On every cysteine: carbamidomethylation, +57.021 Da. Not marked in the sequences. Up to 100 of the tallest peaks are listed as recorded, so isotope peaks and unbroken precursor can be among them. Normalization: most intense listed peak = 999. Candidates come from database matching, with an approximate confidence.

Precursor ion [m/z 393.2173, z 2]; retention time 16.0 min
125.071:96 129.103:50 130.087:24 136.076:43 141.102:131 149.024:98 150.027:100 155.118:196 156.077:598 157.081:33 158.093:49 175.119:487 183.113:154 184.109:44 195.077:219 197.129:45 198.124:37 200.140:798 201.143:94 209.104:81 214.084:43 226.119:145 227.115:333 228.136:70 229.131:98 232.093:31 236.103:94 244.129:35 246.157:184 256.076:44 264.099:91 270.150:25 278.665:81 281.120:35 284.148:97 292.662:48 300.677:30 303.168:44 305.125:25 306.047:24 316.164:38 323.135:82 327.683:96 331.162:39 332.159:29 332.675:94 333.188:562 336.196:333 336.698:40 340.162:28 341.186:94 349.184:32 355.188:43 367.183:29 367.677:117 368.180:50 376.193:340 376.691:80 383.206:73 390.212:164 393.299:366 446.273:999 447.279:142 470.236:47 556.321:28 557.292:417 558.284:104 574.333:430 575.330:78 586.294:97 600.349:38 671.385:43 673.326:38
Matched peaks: 175.119 y1, 246.157 y2, 333.188 y3, 446.273 y4, 574.333 y5, 671.385 y6, 336.196 y6++, 340.162 b3, 158.093 y1-NH3, 229.131 y2-NH3, 316.164 y3-NH3, 556.321 y5-H2O, 278.665 y5-H2O++, 327.683 y6-NH3++, 195.077 b2-NH3, 323.135 b3-NH3, 184.109 a2, 198.124 int PQ-CO, 226.119 int PQ, 336.698 y6++ iso1, 447.279 y4 iso1
Assignment: NPQLSAR
Confidence: near certain
Molecular formula: C32H56N12O11; Calculated monoisotopic mass: 784.4192 Da; Precursor mass error: +1.1 ppm; Intensity explained: 41%; Cleavages seen: 6 of 6; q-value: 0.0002; Protein's organism: Brucella abortus; Precursor neutral mass: 784.420 Da; Residues whose order the peaks leave open: none

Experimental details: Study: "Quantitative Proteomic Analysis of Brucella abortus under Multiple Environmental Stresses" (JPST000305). The biological source of the sample is Brucella abortus. Sample details: strain: 104-M; material: cells. Protein cleavage by trypsin. Instrument used: Q Exactive.